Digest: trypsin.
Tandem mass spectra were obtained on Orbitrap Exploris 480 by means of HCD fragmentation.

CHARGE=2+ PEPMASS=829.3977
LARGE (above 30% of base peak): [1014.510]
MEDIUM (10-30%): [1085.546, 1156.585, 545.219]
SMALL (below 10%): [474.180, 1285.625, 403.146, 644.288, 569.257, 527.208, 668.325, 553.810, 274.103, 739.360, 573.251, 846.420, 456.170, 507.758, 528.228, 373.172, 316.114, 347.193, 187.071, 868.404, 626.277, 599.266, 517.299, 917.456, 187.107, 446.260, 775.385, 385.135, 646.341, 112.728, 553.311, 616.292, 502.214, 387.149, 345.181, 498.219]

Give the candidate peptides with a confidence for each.
VSGEEAAPAAEEAVAEK
How sure: confident, 99%
Other candidates: n/a

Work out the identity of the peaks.
187.071: GE internal, 187.107: b2, 274.103: SGE internal, 316.114: GEE internal, 347.193: y3, 373.172: b4, 387.149: GEEA internal, 403.146: SGEE internal, 446.260: y4, 498.219: PAAEE internal, 502.214: b5, 507.758: y10^2, 517.299: y5, 569.257: PAAEEA internal, 573.251: b6, 616.292: a7, 626.277: b7-H2O, 644.288: b7, 646.341: y6, 775.385: y7, 846.420: y8, 917.456: y9, 1014.510: y10, 1085.546: y11, 1156.585: y12, 1285.625: y13

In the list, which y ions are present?
y3, y4, y5, y6, y7, y8, y9, y10, y11, y12 and y13.

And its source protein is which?
Large ribosomal subunit protein bL25 (rplY, B2UL21), residues 185 to 201.

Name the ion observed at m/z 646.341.
m/z 646.341 is labelled y6, which refers to the last 6 residues (EAVAEK), charge 1+.

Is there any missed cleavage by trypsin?
It has none.